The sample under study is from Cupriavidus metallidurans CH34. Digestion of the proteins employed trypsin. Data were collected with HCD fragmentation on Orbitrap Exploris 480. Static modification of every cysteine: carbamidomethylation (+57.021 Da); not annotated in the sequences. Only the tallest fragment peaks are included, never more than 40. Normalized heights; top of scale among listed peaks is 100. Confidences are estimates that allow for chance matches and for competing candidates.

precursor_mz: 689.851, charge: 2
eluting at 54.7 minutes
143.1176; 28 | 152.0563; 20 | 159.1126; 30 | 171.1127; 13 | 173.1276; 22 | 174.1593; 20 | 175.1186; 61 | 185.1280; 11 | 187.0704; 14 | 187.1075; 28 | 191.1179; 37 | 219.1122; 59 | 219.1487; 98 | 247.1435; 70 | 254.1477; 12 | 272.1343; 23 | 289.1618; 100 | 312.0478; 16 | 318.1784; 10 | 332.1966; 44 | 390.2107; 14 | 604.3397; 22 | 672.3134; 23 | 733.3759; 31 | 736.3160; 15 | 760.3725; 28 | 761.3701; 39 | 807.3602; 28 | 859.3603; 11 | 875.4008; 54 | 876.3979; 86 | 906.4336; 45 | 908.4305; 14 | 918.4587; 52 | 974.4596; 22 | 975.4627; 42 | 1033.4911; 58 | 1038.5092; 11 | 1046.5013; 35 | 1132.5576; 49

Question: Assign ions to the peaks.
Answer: 219.15 a2 | 247.14 b2 | 175.12 y1 | 1033.49 y10 | 918.46 y9 | 1132.56 y11 | 733.38 y7 | 604.34 y6

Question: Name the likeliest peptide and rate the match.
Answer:
  VFVDGQEGTTGLR, probability 0.99

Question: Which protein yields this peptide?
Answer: N-acetyl-gamma-glutamyl-phosphate reductase (argC1, Q1LS42), residues 25 to 37.

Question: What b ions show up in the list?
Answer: b2.

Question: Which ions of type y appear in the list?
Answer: y1, y6, y7, y9, y10 and y11.

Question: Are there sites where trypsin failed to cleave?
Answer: None.